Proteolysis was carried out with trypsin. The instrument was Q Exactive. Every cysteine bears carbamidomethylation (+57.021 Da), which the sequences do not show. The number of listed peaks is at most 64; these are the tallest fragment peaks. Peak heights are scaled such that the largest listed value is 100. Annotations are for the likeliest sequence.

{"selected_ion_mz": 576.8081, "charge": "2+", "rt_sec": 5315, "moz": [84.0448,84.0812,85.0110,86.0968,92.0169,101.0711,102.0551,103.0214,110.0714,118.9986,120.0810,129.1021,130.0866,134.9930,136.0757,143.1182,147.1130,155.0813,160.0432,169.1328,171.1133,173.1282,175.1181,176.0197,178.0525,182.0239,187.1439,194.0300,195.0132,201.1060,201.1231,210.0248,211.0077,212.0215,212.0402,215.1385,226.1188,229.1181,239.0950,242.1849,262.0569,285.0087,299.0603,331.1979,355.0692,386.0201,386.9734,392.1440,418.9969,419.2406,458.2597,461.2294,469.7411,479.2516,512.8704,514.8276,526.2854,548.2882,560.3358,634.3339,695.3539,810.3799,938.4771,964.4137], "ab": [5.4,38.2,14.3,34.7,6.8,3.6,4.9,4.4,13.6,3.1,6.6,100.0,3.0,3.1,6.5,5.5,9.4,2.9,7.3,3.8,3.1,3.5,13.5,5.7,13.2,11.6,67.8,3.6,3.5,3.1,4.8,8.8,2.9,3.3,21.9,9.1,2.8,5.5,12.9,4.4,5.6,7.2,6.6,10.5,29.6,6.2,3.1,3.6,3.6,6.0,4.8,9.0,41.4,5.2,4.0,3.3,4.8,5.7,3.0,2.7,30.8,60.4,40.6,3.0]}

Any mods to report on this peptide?
No reportable modification.

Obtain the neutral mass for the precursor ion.
Neutral mass = 2 × (m/z − 1.00728) = 1151.602 Da.

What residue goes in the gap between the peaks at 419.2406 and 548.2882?
The observed gap, 129.0476, agrees with the residue mass of glutamate (E), 129.0426.

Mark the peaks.
y1 +R 175.1181
y3 +MI 419.2406
y4 +E 548.2882
y5 +F 695.3539
y6 +D 810.3799
y7 +K 938.4771
y7++ 469.7411
y8++ +L 526.2854
b2 +TL 215.1385
b4 +KD 458.2597
y7-NH3++ 461.2294
a2 187.1439
int LK 242.1849
int DFE 392.1440
imm E-H2O 84.0448
imm K-NH3 84.0812
imm L/I 86.0968
imm E 102.0551
imm F 120.0810

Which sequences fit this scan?
TLKDFEMIR
Confidence: 0.99

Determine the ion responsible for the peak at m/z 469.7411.
The peak at m/z 469.7411 is y7++: the last 7 residues (KDFEMIR), charge 2+.

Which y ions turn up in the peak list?
y1, y3, y4, y5, y6, y7 and y8.

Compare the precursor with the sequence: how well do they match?
Compared with the calculated m/z (576.8077), the error amounts to +0.7 ppm.

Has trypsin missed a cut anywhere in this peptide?
Yes, 1; the enzyme did not cut after K3.